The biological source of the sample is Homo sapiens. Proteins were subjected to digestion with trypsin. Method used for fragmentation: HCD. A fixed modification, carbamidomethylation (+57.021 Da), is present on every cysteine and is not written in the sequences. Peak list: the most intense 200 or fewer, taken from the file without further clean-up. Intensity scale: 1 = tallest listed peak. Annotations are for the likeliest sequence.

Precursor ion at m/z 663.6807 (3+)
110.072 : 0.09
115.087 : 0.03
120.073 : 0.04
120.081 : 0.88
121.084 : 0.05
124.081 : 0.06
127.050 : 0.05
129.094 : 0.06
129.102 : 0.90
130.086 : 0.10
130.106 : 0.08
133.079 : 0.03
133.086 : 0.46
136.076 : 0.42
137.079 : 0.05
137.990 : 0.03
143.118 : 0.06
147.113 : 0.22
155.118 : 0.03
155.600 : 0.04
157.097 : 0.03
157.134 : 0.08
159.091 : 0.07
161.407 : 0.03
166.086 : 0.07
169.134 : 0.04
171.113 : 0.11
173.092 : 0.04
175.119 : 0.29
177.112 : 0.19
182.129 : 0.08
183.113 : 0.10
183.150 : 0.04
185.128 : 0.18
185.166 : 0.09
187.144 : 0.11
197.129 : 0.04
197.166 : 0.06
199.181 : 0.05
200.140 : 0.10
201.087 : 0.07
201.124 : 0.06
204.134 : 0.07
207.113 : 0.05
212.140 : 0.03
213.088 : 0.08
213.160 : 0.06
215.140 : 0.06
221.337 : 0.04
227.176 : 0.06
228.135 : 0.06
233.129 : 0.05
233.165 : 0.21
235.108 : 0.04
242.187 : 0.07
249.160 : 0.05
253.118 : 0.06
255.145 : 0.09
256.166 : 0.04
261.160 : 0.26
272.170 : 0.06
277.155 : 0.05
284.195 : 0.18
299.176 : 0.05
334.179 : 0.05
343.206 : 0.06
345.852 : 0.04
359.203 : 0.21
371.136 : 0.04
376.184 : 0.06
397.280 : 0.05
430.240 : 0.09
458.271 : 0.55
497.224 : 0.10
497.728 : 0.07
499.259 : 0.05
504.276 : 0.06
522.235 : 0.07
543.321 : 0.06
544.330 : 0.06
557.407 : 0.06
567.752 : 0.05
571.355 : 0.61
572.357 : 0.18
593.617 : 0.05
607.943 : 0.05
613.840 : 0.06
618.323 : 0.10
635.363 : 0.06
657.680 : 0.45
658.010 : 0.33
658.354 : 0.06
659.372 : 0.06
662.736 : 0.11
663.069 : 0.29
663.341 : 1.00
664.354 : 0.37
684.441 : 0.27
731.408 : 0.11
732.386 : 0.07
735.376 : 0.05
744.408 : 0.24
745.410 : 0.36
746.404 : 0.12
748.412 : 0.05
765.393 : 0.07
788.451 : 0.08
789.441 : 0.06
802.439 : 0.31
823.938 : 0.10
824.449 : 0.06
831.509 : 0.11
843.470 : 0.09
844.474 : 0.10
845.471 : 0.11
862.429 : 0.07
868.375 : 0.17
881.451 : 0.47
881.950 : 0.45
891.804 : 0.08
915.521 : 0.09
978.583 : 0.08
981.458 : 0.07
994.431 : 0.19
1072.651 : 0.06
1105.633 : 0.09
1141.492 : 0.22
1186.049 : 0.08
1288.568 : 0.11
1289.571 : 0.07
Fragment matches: 175.119 -> y1+, 272.170 -> y2+, 359.203 -> y3+, 458.271 -> y4+, 571.355 -> y5+, 684.441 -> y6+, 831.509 -> y7+, 978.583 -> y8+, 823.938 -> y13++, 881.451 -> y14++, 228.135 -> b2+, 255.145 -> y2-NH3+, 994.431 -> b8-NH3+, 497.224 -> b8-H2O++, 1141.492 -> b9-NH3+, 1288.568 -> b10-NH3+, 200.140 -> a2+, 657.680 -> p-H2O+++, 522.235 -> int SRYD, 120.081 -> F immonium, 136.076 -> Y immonium, 121.084 -> F immonium iso1, 137.079 -> Y immonium iso1, 497.728 -> b8-H2O++ iso1, 572.357 -> y5+ iso1, 658.010 -> p-H2O+++ iso1, 881.950 -> y14++ iso1, 1289.571 -> b10-NH3+ iso1
Top hit: QVDFSRYDFFLLVSPR (confidence 0.99)
Mods: none; Formula: C94H137N23O25; Monoisotopic mass: 1988.0156 Da; Precursor mass error: +2.3 ppm; Species: Homo sapiens; Observed mass: 1988.020 Da; Order not fixed by the main ion series: Q1-V2, F4-D8